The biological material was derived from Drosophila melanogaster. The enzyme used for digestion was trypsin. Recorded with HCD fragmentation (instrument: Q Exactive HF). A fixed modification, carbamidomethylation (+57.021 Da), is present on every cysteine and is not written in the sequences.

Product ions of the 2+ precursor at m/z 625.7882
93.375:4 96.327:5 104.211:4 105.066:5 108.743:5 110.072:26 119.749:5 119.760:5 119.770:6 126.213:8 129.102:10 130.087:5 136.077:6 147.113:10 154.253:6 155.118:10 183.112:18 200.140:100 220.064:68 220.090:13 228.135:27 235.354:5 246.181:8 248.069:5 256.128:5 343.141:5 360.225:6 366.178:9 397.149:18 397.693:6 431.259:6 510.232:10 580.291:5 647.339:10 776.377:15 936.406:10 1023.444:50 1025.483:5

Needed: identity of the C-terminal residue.
Residue: lysine (K).

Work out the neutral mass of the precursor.
1249.562 Da = 2 × (m/z − 1.00728).

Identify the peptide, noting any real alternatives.
1) NLSCEESANVK, 99%

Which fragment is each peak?
a2 = 200.140 | y9 = 1023.444 | b2 = 228.135 | y7 = 776.377 | y6 = 647.339 | y1-H2O = 129.102 | y1 = 147.113 | y8 = 936.406 | y2 = 246.181 | y3 = 360.225 | y4 = 431.259 | SC internal = 248.069 | y1-NH3 = 130.087

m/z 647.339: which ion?
What appears at m/z 647.339 is y6, namely the last 6 residues (ESANVK), charge 1+.

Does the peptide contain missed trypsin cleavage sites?
No missed sites.